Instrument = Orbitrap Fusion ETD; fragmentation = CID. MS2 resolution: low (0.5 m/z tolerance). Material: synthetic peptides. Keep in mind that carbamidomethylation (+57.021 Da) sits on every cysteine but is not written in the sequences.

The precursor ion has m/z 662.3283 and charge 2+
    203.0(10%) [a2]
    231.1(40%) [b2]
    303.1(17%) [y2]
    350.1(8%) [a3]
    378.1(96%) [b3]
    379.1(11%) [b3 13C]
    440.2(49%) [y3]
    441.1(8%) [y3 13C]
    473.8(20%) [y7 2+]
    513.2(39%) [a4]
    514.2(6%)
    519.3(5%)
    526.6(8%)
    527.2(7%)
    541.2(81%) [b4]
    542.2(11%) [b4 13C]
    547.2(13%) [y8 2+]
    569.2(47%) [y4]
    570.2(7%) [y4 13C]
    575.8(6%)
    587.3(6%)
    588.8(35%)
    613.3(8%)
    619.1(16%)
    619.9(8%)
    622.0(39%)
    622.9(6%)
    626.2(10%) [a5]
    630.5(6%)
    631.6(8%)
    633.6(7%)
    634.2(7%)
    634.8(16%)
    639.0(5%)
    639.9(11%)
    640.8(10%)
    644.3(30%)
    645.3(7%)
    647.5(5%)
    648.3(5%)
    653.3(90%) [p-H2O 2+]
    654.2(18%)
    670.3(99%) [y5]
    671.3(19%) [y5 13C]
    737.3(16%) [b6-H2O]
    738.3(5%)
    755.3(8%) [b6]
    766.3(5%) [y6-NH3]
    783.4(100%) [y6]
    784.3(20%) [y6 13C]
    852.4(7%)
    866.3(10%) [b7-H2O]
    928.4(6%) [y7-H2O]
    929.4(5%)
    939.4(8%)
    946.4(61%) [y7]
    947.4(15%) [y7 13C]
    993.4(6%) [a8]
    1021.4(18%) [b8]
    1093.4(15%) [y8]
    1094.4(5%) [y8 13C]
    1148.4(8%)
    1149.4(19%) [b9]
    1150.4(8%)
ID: (+26)-FGFYLTEHQR (90%)
Mods: an acetaldehyde adduct on the N-terminus
Theoretical neutral mass: 1322.6408 Da
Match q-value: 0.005
Residues the ladder does not order: F1-G2